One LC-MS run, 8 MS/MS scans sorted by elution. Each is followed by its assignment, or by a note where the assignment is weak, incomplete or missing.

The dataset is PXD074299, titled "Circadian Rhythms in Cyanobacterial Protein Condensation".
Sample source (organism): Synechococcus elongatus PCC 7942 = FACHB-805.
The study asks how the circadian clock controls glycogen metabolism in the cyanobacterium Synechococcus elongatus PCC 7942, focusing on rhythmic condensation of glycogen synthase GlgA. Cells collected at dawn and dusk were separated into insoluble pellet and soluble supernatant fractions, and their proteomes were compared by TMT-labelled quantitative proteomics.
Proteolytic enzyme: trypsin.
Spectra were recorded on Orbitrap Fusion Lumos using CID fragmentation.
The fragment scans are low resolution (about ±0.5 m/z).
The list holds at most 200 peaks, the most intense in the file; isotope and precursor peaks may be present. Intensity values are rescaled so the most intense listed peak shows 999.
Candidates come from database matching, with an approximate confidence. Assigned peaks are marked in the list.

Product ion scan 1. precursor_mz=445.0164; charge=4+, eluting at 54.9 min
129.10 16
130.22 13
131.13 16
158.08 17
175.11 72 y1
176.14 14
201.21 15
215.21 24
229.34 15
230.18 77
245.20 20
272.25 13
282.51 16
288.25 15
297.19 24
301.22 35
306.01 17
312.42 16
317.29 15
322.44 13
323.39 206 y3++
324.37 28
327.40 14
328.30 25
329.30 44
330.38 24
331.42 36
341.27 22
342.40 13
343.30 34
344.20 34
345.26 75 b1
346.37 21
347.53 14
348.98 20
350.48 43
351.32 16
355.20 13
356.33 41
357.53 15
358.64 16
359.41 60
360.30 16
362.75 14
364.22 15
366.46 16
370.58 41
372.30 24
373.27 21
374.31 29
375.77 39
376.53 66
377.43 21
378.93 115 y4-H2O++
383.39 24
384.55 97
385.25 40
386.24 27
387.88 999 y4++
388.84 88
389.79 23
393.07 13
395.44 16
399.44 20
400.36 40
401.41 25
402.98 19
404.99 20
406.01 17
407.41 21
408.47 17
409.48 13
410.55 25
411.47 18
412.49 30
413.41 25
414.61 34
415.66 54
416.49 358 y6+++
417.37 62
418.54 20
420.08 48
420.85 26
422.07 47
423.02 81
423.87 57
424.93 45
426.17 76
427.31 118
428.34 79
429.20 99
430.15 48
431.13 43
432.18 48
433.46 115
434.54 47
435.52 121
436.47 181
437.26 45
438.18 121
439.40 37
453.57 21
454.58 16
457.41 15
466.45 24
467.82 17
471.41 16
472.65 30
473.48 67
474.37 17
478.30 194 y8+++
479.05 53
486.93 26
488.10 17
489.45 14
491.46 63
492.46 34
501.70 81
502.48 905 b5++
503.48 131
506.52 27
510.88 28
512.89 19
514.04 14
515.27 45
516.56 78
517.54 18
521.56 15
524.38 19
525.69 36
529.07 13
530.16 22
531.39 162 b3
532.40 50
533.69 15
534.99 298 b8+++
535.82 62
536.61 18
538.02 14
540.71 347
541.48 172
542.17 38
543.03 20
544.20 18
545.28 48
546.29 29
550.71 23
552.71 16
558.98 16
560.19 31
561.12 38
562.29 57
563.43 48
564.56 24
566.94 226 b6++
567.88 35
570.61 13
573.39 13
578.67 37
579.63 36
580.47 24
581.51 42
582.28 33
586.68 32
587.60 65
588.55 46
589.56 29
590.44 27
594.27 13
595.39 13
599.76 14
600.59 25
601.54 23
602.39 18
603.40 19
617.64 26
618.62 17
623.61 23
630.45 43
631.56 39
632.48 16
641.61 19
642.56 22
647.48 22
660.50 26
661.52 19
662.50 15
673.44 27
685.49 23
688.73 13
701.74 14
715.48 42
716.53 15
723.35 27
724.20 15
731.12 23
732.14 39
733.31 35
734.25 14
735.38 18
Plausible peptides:
1) [TMT6plex]-DADK[TMT6plex]DEIK[TMT6plex]R, probability 95%
Monoisotopic mass: 1776.0350 Da; Residues the ladder does not order: A2-D3, K4-D5, I7-K8

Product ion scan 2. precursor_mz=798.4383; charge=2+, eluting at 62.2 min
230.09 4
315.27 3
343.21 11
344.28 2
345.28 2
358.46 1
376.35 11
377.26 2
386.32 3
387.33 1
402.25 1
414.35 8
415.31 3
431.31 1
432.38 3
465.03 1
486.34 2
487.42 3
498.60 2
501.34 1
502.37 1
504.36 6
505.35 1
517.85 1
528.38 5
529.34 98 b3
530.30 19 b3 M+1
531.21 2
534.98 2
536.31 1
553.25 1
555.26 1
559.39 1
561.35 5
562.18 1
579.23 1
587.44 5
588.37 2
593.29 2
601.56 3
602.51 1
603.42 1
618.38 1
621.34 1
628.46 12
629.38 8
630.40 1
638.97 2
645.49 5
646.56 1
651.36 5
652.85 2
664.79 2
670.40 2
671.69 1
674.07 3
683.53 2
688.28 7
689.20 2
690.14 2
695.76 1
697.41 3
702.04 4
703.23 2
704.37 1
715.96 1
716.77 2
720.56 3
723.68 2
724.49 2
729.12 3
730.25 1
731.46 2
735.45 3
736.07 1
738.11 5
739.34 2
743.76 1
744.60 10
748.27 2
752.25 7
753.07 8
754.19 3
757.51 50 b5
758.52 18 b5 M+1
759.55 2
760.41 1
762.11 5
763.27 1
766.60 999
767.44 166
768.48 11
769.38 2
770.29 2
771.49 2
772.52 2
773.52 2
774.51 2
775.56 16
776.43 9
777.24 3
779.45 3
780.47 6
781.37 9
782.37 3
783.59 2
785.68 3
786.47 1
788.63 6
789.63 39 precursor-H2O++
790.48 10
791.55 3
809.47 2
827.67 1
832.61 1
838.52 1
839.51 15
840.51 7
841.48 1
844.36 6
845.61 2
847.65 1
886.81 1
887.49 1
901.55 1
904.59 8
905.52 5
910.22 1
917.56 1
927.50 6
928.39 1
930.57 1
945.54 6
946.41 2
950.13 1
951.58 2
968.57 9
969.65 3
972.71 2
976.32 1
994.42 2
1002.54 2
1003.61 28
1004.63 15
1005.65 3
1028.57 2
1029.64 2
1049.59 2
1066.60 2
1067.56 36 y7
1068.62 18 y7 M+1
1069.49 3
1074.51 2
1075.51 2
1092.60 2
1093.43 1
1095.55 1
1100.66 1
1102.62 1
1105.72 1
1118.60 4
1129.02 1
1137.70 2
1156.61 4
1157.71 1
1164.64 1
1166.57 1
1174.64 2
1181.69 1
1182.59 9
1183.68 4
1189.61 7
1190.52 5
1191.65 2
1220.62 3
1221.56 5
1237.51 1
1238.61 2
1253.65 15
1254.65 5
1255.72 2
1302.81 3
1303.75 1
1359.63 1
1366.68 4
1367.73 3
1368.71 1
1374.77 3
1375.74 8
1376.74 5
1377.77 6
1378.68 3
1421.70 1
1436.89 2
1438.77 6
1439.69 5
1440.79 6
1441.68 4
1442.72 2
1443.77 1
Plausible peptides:
1) [TMT6plex]-LADVESTM[Oxidation]QK[TMT6plex], probability 90%
Monoisotopic mass: 1594.8642 Da; Residues the ladder does not order: L1-D3, V4-E5, S6-K10

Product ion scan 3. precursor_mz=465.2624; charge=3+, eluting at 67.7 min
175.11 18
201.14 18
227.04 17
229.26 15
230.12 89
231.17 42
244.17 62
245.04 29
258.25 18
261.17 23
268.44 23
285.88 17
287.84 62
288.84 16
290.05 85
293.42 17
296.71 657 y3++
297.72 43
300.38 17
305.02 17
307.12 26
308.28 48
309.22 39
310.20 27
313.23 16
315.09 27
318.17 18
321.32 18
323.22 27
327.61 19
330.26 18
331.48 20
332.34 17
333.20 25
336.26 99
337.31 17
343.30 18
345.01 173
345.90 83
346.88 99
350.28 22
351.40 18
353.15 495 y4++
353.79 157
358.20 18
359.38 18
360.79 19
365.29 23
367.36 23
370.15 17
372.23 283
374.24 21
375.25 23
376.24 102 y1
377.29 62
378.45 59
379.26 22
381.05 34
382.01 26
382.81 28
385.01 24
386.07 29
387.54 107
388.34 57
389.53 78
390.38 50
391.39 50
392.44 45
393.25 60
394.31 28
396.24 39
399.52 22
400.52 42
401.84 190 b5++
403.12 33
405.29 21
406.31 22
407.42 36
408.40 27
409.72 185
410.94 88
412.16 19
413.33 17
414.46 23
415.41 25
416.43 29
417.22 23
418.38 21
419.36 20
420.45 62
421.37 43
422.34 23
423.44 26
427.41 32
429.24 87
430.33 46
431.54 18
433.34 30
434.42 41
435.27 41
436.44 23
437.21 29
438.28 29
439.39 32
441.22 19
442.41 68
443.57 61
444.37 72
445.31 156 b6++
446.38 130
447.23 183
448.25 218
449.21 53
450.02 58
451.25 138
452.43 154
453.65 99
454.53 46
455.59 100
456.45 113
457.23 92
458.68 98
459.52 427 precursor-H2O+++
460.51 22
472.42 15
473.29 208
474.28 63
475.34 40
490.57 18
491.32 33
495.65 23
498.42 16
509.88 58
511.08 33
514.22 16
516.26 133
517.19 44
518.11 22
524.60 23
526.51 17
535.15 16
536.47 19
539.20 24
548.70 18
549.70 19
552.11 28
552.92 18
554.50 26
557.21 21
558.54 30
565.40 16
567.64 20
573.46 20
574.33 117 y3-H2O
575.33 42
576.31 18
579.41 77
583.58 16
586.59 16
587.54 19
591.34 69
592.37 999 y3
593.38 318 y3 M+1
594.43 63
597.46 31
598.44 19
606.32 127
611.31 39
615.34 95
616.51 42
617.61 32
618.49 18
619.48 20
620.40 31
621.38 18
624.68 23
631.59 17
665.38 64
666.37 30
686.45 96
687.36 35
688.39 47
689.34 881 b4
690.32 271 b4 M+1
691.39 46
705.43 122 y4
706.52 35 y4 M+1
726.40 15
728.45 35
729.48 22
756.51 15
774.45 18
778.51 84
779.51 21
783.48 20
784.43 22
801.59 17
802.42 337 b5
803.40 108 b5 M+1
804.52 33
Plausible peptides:
1) [TMT6plex]-EWSGLSEK[TMT6plex], probability 75%

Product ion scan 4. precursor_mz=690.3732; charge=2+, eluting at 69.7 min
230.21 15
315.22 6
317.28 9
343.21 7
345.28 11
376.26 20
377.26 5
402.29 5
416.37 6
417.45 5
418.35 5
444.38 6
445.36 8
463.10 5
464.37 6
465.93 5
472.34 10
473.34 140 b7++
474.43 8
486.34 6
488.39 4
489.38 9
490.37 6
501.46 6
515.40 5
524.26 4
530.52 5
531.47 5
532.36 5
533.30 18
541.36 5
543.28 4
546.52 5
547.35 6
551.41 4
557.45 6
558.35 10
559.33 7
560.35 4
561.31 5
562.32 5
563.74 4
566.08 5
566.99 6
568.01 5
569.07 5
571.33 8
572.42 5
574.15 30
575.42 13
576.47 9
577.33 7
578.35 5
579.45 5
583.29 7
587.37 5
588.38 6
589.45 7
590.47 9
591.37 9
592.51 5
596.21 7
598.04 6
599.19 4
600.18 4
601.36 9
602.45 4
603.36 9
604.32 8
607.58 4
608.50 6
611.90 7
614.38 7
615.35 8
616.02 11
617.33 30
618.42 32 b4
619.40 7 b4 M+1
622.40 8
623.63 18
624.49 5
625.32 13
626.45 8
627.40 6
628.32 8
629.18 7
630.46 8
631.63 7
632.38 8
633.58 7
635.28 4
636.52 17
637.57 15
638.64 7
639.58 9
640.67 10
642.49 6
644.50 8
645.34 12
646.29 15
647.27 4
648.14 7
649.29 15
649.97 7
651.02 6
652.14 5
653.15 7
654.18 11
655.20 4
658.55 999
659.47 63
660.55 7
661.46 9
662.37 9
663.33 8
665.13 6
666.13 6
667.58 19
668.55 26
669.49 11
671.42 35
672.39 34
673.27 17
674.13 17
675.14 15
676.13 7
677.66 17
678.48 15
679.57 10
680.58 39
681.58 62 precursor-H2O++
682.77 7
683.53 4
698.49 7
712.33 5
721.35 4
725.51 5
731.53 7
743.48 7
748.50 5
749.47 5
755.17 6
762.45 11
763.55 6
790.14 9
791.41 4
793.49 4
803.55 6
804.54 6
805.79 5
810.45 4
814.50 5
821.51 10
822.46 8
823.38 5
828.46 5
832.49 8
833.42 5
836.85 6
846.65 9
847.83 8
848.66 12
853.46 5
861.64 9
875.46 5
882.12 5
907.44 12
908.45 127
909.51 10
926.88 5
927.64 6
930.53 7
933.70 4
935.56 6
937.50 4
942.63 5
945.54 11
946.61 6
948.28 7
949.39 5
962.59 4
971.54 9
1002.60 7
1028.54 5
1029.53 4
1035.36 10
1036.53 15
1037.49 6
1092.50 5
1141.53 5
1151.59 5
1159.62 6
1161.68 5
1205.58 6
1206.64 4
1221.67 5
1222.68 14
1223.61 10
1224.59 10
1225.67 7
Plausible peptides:
1) [TMT6plex]-DSGELTLM[Oxidation]LR, probability 90%
Monoisotopic mass: 1378.7329 Da; Residues the ladder does not order: D1-E4, L5-L7, M8-R10

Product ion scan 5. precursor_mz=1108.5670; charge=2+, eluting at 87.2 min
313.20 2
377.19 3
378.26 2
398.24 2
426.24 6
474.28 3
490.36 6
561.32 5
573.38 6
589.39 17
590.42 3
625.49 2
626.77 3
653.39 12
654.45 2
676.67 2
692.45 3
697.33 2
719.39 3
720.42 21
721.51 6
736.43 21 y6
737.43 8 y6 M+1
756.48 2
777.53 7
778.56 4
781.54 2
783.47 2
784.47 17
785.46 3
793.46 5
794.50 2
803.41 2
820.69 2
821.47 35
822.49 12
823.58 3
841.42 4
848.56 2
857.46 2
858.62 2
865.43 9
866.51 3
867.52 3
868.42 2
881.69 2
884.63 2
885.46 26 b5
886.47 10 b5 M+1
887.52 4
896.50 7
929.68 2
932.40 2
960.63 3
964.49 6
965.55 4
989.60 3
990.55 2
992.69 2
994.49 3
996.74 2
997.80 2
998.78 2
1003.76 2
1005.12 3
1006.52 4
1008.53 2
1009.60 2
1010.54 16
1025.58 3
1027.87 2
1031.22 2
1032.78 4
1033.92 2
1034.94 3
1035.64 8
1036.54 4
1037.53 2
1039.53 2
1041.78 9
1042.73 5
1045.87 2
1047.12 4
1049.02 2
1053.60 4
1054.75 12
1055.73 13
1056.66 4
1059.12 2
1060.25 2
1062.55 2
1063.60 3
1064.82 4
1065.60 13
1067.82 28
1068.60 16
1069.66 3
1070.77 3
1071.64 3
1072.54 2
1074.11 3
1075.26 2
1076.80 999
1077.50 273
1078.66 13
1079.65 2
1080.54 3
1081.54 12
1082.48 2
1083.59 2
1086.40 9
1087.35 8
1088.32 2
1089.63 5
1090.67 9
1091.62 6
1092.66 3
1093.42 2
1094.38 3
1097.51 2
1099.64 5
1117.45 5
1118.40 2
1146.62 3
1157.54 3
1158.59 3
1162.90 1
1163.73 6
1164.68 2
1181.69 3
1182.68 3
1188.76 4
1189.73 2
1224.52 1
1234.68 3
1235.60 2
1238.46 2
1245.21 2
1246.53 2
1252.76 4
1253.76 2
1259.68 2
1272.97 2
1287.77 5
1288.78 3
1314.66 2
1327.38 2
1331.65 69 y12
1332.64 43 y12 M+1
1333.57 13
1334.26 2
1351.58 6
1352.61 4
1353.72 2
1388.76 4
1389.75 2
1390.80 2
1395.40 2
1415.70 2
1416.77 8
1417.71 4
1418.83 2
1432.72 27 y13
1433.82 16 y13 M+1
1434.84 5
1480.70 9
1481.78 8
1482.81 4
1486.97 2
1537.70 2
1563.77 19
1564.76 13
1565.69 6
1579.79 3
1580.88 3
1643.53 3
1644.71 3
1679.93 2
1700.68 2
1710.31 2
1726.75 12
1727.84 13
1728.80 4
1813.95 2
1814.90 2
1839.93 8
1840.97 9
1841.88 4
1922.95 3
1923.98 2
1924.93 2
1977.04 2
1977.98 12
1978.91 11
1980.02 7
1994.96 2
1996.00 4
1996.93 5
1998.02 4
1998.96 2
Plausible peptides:
1) [TMT6plex]-M[Oxidation]LYMTPAQAVEYGLIDR, probability 90%
Monoisotopic mass: 2215.1220 Da; Residues the ladder does not order: M1-M4, P6-E11, Y12-R17

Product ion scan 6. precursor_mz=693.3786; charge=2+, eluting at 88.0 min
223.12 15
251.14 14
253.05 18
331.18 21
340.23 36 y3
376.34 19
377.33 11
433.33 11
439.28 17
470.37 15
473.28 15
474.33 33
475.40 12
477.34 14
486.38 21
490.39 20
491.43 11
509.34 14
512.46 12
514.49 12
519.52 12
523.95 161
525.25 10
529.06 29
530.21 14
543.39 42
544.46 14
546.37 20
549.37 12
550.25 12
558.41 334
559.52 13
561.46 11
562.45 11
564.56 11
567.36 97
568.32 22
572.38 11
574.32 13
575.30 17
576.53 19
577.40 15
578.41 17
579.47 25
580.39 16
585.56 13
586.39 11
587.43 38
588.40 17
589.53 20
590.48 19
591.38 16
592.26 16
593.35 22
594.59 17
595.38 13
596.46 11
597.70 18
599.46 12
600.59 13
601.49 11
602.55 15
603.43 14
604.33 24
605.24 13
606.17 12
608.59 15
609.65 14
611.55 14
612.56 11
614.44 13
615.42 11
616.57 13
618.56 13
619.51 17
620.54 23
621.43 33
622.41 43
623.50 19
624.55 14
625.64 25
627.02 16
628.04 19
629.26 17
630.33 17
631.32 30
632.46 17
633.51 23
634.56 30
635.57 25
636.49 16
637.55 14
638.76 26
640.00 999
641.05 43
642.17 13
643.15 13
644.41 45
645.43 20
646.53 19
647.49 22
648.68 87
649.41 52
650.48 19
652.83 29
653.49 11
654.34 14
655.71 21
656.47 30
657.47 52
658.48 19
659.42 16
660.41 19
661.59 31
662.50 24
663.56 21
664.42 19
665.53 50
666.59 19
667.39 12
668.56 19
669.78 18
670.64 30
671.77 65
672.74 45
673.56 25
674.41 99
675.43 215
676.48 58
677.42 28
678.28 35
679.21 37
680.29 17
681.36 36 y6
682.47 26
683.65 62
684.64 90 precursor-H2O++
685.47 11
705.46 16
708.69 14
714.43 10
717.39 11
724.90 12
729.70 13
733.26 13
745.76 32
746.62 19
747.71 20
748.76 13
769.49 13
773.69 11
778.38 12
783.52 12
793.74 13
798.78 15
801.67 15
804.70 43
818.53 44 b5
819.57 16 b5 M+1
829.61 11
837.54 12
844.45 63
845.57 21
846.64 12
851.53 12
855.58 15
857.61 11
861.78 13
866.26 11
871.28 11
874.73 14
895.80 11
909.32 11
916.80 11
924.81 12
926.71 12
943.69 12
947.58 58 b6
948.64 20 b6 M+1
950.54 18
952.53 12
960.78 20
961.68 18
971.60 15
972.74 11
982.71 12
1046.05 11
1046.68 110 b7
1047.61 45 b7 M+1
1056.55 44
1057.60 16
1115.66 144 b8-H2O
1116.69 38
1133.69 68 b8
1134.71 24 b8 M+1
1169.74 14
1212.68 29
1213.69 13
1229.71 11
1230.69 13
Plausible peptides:
1) [TMT6plex]-FLTNIEVSYA, probability 90%
Monoisotopic mass: 1384.7441 Da; Residues the ladder does not order: F1-N4, Y9-A10

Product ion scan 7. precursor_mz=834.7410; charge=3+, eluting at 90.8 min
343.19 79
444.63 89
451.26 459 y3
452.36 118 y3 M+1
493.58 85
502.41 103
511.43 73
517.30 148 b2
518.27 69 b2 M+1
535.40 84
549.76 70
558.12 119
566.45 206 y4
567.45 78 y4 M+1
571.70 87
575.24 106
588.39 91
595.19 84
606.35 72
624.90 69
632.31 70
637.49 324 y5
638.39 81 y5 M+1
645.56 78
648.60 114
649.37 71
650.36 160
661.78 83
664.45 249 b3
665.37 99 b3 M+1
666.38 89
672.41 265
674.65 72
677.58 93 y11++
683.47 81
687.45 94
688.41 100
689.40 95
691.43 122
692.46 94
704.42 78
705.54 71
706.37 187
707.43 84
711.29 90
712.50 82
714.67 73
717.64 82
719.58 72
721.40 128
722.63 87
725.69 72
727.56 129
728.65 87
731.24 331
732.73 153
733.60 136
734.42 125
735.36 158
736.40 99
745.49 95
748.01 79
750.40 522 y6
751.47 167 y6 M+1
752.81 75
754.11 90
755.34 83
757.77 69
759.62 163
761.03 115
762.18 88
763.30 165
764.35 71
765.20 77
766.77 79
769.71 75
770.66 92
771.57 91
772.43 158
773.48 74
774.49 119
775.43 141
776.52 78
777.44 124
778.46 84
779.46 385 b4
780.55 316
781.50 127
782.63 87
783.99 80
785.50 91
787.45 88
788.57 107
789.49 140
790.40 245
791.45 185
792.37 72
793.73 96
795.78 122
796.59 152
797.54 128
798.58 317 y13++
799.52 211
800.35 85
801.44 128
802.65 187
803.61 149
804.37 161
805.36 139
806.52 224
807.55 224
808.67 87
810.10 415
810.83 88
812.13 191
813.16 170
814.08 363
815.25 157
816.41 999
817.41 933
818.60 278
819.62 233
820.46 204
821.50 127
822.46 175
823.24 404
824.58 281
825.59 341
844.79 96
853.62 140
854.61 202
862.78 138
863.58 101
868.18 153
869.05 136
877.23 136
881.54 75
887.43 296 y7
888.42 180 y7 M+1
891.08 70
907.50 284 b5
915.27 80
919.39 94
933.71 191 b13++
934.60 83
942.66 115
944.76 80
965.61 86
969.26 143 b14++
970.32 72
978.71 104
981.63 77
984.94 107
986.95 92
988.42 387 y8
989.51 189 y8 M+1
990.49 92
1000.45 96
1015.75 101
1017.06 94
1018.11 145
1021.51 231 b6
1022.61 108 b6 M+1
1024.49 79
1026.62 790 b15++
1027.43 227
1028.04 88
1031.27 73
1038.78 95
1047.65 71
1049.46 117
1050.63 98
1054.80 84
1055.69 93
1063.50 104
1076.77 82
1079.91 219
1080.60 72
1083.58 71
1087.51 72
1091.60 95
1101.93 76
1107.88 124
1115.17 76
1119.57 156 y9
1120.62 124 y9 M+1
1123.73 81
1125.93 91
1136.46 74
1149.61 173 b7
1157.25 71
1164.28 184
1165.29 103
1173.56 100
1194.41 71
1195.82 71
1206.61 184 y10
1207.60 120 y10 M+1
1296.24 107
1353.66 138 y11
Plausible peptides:
1) [TMT6plex]-TWFDQNQFSMTHLADYLR, probability 99%
Monoisotopic mass: 2501.2001 Da; Residues the ladder does not order: T1-W2, Y16-R18

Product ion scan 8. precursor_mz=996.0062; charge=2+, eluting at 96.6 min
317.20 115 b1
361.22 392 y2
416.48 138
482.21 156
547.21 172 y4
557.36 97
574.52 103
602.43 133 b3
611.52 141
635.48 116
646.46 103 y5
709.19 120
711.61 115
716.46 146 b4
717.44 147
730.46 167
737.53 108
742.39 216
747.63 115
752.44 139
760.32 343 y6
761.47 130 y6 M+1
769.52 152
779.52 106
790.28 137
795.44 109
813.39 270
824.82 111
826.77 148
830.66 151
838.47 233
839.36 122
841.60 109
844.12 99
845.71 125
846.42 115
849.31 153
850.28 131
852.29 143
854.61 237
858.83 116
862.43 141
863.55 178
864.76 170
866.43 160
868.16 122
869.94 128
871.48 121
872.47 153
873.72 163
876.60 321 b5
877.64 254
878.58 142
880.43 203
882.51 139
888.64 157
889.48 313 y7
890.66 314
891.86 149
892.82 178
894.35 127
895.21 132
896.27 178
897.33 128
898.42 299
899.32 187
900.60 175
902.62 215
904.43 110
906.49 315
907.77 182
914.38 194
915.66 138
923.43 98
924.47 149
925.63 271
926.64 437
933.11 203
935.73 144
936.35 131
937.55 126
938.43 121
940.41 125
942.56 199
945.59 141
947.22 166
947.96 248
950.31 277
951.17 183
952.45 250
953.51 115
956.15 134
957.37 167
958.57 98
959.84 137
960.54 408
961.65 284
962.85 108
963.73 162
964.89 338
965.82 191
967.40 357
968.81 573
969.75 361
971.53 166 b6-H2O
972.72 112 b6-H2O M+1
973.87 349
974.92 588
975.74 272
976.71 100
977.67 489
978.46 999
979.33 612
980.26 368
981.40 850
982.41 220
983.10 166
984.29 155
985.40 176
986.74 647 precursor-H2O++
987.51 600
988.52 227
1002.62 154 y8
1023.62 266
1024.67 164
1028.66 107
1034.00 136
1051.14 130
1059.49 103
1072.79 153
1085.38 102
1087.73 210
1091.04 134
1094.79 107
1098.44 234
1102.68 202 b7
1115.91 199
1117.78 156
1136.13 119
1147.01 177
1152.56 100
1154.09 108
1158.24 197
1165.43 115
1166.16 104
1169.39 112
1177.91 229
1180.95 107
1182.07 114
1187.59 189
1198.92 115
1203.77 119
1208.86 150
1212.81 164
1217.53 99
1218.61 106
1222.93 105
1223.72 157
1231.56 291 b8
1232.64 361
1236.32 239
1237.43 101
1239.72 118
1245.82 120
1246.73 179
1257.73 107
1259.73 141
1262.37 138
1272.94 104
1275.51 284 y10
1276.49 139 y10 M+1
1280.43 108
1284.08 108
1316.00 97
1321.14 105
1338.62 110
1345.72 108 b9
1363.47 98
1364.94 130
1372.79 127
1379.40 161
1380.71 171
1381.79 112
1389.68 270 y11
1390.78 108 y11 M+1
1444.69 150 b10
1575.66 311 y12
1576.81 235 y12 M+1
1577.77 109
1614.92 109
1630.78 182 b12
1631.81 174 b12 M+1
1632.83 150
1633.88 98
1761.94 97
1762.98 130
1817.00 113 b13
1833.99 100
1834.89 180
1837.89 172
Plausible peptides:
1) [TMT6plex]-SVWNC[Carbamidomethyl]LLENVGEWR, probability 99%
Monoisotopic mass: 1989.9934 Da; Residues the ladder does not order: G11-E12